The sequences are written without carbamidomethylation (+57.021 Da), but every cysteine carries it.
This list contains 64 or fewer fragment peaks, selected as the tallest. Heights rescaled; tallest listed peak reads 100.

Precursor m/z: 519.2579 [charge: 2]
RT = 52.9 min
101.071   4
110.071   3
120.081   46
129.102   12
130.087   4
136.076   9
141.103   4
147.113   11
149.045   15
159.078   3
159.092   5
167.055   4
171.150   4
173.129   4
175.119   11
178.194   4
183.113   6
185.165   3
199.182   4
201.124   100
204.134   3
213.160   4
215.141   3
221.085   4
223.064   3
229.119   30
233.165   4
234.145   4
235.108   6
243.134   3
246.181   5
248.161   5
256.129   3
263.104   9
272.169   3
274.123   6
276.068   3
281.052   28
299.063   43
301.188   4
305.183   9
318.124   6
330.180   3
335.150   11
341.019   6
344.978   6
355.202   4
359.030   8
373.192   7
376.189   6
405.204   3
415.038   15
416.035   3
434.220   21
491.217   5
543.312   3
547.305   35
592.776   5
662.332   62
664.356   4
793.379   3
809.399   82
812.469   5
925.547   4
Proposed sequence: DLFDLVCR - near certain, 99%
Modified residues: only the fixed ones; Formula: C45H72N12O14S; Calculated monoisotopic mass: 1036.5012 Da; Share of listed intensity explained: 60%; From protein: Merlin (NF2, P35240); Taxon: Homo sapiens
Ions assigned: 120.081 is imm F; 175.119 is y1; 185.165 is internal LV-CO; 201.124 is a2; 213.160 is internal LV; 229.119 is b2; 235.108 is internal FD-CO; 263.104 is internal FD; 318.124 is y2-NH3; 335.150 is y2; 373.192 is internal LVC; 376.189 is b3; 405.204 is y6++; 434.220 is y3; 491.217 is b4; 547.305 is y4; 662.332 is y5; 809.399 is y6

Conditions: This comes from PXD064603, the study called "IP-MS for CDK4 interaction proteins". The sample originates from Homo sapiens. Enzyme used for proteolysis: trypsin. Instrument: Orbitrap Fusion Lumos (fragmentation by HCD).